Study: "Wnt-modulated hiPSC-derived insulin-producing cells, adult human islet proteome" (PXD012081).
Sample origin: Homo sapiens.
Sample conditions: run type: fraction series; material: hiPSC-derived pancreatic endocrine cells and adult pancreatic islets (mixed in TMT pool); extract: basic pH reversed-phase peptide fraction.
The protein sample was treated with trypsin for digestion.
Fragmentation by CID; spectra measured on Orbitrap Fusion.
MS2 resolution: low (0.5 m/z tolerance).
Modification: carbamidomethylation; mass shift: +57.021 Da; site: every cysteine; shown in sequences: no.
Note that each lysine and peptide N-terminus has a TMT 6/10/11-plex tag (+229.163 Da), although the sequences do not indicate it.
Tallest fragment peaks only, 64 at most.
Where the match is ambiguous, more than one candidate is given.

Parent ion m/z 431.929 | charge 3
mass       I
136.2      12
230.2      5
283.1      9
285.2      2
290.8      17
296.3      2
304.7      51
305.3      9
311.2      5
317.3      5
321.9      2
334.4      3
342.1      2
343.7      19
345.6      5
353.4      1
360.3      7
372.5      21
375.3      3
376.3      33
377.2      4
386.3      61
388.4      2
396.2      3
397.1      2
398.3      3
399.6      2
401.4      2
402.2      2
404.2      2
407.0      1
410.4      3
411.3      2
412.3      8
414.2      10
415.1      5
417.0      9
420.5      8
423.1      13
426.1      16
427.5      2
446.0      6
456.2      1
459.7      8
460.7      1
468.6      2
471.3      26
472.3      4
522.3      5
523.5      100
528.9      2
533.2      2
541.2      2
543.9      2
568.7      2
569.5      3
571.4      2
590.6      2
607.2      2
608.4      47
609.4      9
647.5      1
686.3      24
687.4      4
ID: AGLHYFK
Posterior probability: 99%
Mods: only the fixed ones
Molecular formula: C57[13C]8H98N12[15N]2O13
Monoisotopic mass: 1292.7647 Da
Observed mass: 1292.765 Da
Residues the ladder does not order: A1-L3
Peak assignments: imm(Y) = 136.2; b4++ = 304.7; y3++ = 343.7; y1 = 376.3; b5++ = 386.3; y4++ = 412.3; prec-H2O+++ = 426.1; b6++ = 459.7; b3 = 471.3; b3 M+1 = 472.3; y2 = 523.5; b4 = 608.4; b4 M+1 = 609.4; y3 = 686.3; y3 M+1 = 687.4